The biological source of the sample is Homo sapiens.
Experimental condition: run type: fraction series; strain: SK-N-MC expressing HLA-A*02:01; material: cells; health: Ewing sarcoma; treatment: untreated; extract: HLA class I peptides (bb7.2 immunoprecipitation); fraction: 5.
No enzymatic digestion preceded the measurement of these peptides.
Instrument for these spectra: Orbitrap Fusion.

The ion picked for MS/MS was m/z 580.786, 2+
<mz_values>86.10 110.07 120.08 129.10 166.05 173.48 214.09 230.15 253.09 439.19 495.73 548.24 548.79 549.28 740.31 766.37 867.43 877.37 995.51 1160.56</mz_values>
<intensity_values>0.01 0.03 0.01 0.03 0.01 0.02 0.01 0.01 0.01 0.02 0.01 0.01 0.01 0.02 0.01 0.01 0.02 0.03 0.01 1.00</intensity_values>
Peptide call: GIIHDTETKM[+15.9949]
Estimated confidence: 90%
Modified residues: oxidation on M10
Calculated mass: 1159.5543 Da
Explained intensity: 91%
Bonds covered: 6 of 9
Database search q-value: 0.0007
Protein match: Stress-70 protein, mitochondrial (HSPA9, P38646)
Protein positions: 587-596
Identified fragments:
166.05,y1
740.31,y6
877.37,y7
439.19,y7++
495.73,y8++
766.37,b7
867.43,b8
995.51,b9
230.15,y2-CH4SO
548.79,parent-CH4SO++
1160.56,parent
86.10,immonium L/I
110.07,immonium H